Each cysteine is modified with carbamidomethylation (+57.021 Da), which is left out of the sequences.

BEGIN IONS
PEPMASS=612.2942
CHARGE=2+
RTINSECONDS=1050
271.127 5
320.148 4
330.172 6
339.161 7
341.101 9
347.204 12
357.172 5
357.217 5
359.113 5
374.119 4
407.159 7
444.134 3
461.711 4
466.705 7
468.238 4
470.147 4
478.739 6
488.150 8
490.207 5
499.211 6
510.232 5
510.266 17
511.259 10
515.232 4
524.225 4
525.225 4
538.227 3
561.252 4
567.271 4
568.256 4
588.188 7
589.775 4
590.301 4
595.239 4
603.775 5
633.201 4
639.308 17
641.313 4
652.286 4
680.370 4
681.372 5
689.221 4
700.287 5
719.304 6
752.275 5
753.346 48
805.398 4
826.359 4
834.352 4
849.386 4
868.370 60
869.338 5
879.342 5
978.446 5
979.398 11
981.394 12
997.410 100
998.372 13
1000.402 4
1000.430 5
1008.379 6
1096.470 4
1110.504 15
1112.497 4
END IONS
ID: LIEDNEYTAR
Match probability: 0.98
Other candidates: n/a
PTMs: none
Elemental formula: C52H82N14O20
Bonds covered: 8 of 9
Observed mass: 1222.574 Da
Order taken from the database: A9-R10
Ions assigned:
y8: 997.410
y7: 868.370
y6: 753.346
y4: 510.266
y5: 639.308
y9: 1110.504
y3: 347.204
y8-H2O: 979.398
y8++: 499.211
y3-NH3: 330.172
y8-H2O++: 490.207
parent-NH3++: 603.775
b8: 978.446
b5-H2O: 567.271
b5-NH3: 568.256

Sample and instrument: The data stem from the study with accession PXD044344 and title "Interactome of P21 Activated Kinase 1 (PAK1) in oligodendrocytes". The sample was sourced from Rattus norvegicus. Sample conditions: material: primary oligodendrocyte culture cells; treatment: anti-PAK1 immunoprecipitation; time: 4 days in vitro; extract: PAK1 immunoprecipitate, in-gel trypsin digest. Digestion of the proteins employed trypsin. Instrument used: timsTOF Pro.